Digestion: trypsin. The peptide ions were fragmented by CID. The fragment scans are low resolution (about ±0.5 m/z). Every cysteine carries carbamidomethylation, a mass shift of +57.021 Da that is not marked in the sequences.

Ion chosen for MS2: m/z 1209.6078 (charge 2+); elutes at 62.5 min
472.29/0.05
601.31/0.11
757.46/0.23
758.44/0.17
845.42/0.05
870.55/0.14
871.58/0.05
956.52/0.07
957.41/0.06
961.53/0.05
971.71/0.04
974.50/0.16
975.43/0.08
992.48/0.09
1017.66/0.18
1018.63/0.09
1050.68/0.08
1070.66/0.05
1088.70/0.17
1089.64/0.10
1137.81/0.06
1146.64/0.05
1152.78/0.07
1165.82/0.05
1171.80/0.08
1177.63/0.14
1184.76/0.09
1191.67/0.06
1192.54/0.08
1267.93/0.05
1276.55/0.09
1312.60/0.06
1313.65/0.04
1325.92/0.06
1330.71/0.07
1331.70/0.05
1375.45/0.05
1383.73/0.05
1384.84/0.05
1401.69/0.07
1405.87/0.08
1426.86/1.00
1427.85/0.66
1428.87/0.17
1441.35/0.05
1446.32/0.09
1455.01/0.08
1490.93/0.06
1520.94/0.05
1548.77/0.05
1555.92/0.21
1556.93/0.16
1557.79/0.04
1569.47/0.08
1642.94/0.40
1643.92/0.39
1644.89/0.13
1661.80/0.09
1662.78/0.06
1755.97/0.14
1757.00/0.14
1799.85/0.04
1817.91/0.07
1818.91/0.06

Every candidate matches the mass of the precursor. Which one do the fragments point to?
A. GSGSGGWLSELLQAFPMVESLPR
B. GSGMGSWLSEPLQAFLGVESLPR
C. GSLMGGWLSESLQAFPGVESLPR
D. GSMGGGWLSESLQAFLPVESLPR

Choice B, GSGMGSWLSEPLQAFLGVESLPR.

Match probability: 99%
Peaks accounted for: 472.29: y4 | 601.31: y5 | 757.46: y7 | 845.42: b9-H2O | 870.55: y8 | 871.58: y8 13C | 971.71: y17 2+ | 974.50: b10-H2O | 992.48: b10 | 1017.66: y9 | 1018.63: y9 13C | 1070.66: y10-H2O | 1088.70: y10 | 1089.64: y10 13C | 1137.81: y21 2+ | 1312.60: b13-H2O | 1330.71: b13 | 1331.70: b13 13C | 1383.73: b14-H2O | 1384.84: b14-H2O 13C | 1401.69: b14 | 1426.86: y13 | 1427.85: y13 13C | 1548.77: b15 | 1555.92: y14 | 1556.93: y14 13C | 1642.94: y15 | 1643.92: y15 13C | 1661.80: b16 | 1662.78: b16 13C | 1755.97: y16 | 1757.00: y16 13C | 1799.85: b18-H2O | 1817.91: b18 | 1818.91: b18 13C